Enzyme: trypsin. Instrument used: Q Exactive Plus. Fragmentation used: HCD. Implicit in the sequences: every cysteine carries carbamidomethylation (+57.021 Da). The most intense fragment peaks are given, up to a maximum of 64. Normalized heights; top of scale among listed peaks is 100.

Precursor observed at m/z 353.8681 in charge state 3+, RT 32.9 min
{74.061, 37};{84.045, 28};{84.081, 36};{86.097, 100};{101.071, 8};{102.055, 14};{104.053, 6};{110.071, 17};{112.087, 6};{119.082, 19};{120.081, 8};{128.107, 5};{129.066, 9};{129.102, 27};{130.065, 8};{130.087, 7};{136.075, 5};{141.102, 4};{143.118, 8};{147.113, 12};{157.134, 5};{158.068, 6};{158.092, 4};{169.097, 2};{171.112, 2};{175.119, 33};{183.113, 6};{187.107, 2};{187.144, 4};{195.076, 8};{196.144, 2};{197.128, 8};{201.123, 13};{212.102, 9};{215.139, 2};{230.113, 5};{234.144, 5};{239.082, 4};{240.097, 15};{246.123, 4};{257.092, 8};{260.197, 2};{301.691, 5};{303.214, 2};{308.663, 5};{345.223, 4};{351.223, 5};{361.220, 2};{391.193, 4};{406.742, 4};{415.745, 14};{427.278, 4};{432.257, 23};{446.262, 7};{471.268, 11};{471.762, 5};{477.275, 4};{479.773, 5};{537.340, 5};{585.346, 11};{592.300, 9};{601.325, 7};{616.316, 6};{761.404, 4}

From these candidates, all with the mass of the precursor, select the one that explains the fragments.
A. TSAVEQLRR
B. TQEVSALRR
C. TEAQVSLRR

Option: B; peptide: TQEVSALRR.

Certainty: near certain
Peaks accounted for: y1 at 175.119 | y5++ at 301.691 | y6++ at 351.223 | y7++ at 415.745 | y8++ at 479.773 | b2 at 230.113 | y1-NH3 at 158.092 | y3-NH3 at 427.278 | y5-NH3 at 585.346 | y7-H2O++ at 406.742 | b2-H2O at 212.102 | a1 at 74.061 | imm. E-H2O at 84.045 | imm. L/I at 86.097 | imm. Q at 101.071 | imm. E at 102.055 | imm. R-NH3 at 112.087